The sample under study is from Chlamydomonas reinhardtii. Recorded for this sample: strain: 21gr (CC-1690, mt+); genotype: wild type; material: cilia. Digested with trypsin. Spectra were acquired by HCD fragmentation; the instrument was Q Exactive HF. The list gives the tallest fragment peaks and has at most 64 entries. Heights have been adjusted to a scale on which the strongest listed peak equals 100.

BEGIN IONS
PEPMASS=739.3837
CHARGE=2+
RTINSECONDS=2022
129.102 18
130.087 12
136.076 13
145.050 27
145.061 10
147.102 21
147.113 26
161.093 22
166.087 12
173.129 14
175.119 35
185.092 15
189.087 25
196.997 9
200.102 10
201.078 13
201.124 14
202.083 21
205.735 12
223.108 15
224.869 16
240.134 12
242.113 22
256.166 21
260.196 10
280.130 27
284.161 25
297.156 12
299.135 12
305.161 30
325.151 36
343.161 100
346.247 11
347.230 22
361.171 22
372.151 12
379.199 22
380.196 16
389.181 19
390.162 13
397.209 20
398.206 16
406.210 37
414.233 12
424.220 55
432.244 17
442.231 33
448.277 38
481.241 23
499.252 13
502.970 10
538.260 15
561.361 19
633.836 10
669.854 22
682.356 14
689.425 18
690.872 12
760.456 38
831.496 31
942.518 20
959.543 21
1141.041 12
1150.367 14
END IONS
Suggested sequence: TSNSEQAAQITSLK (good)
Modifications: none | Chemical formula: C60H104N18O25 | Calculated monoisotopic mass: 1476.7420 Da | Explained intensity: 25% | Cleavages seen: 10 of 13 | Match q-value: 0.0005 | From protein: Uncharacterized protein (CHLRE_12g495000v5, A0A2K3D1Z4) | Species: Chlamydomonas reinhardtii | Precursor neutral mass: 1476.753 Da | Order not shown by the fragments: T1-S2, N3-S4, E5-Q6
Peak identities: y1-H2O at 129.102, y1-NH3 at 130.087, y1 at 147.113, a2 at 161.093, b2 at 189.087, y2 at 260.196, y3 at 347.230, b4-H2O at 372.151, b4 at 390.162, int. AQIT at 414.233, y4 at 448.277, y5 at 561.361, y6 at 689.425, y7 at 760.456, y8 at 831.496, y9-NH3 at 942.518